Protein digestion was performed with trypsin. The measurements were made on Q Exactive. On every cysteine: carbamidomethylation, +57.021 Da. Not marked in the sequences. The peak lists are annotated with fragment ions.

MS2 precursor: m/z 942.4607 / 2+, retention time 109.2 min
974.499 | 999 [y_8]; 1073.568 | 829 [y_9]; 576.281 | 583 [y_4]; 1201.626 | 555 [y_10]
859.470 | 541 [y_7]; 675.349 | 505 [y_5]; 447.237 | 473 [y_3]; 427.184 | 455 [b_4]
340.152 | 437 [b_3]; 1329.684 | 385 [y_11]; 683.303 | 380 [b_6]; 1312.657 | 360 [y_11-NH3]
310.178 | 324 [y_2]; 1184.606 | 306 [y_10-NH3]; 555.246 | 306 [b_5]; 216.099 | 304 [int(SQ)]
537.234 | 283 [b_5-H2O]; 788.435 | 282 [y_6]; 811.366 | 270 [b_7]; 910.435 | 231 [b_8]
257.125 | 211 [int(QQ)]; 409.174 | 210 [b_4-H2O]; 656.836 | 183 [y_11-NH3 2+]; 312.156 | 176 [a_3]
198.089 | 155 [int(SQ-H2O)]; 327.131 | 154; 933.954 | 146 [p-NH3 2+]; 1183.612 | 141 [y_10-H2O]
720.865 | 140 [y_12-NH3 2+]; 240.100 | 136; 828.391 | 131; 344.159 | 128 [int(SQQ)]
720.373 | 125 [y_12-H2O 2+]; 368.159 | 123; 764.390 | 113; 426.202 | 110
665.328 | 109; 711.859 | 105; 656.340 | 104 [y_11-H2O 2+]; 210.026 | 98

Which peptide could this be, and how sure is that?
[-17.0265]-QDLSQQQVDALVEHYK
Est. probability: 0.99
Runners-up: -

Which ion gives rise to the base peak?
The peak at m/z 974.499 is assigned to y_8, which represents the last 8 residues (DALVEHYK), charge 1+.

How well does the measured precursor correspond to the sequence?
The error is +0.4 ppm relative to the theoretical m/z of 942.4603.

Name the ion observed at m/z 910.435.
Ion: b_8. m/z: 910.435. Corresponds to the first 8 residues (QDLSQQQV), charge 1+.

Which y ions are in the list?
y2, y3, y4, y5, y6, y7, y8, y9, y10 and y11.